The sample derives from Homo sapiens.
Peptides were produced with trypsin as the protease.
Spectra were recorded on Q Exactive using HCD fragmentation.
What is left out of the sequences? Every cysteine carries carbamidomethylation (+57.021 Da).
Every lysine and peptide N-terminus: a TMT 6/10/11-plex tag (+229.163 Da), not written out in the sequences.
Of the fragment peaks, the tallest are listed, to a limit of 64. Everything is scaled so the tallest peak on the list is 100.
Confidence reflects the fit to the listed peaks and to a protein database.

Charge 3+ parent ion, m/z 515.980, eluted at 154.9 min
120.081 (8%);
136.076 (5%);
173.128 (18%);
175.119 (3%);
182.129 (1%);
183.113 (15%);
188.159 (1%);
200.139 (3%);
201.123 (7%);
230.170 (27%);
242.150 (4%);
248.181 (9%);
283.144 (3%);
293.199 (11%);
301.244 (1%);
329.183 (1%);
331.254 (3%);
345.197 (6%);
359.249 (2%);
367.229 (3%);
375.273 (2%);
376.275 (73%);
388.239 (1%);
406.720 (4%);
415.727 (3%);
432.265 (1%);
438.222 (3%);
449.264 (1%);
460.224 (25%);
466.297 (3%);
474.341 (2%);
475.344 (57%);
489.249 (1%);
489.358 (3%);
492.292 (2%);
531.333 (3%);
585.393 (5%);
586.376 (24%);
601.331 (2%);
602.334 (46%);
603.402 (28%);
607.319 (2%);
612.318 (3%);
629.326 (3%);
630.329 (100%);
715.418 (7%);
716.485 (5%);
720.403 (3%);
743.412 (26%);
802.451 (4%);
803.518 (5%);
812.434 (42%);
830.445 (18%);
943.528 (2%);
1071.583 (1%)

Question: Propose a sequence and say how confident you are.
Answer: DDGLISLQVK [99%]

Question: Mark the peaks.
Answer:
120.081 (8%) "n/a";
136.076 (5%) "n/a";
173.128 (18%) "int(IS-CO)";
175.119 (3%) "n/a";
182.129 (1%) "n/a";
183.113 (15%) "int(IS-H2O)";
188.159 (1%) "n/a";
200.139 (3%) "n/a";
201.123 (7%) "int(IS)";
230.170 (27%) "tag ion";
242.150 (4%) "int(LQ)";
248.181 (9%) "n/a";
283.144 (3%) "n/a";
293.199 (11%) "n/a";
301.244 (1%) "n/a";
329.183 (1%) "int(SLQ)";
331.254 (3%) "n/a";
345.197 (6%) "b1";
359.249 (2%) "y1-NH3";
367.229 (3%) "n/a";
375.273 (2%) "n/a";
376.275 (73%) "y1";
388.239 (1%) "n/a";
406.720 (4%) "n/a";
415.727 (3%) "n/a";
432.265 (1%) "n/a";
438.222 (3%) "n/a";
449.264 (1%) "n/a";
460.224 (25%) "b2";
466.297 (3%) "n/a";
474.341 (2%) "n/a";
475.344 (57%) "y2";
489.249 (1%) "a3";
489.358 (3%) "n/a";
492.292 (2%) "n/a";
531.333 (3%) "n/a";
585.393 (5%) "y3-H2O";
586.376 (24%) "y3-NH3";
601.331 (2%) "n/a";
602.334 (46%) "a4";
603.402 (28%) "y3";
607.319 (2%) "n/a";
612.318 (3%) "b4-H2O";
629.326 (3%) "n/a";
630.329 (100%) "b4";
715.418 (7%) "a5";
716.485 (5%) "y4";
720.403 (3%) "n/a";
743.412 (26%) "b5";
802.451 (4%) "a6";
803.518 (5%) "y5";
812.434 (42%) "b6-H2O";
830.445 (18%) "b6";
943.528 (2%) "b7";
1071.583 (1%) "b8"

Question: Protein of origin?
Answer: Pyruvate kinase PKM (PKM, P14618), residues 177 to 186.

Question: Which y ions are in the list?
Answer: y1, y2, y3, y4 and y5.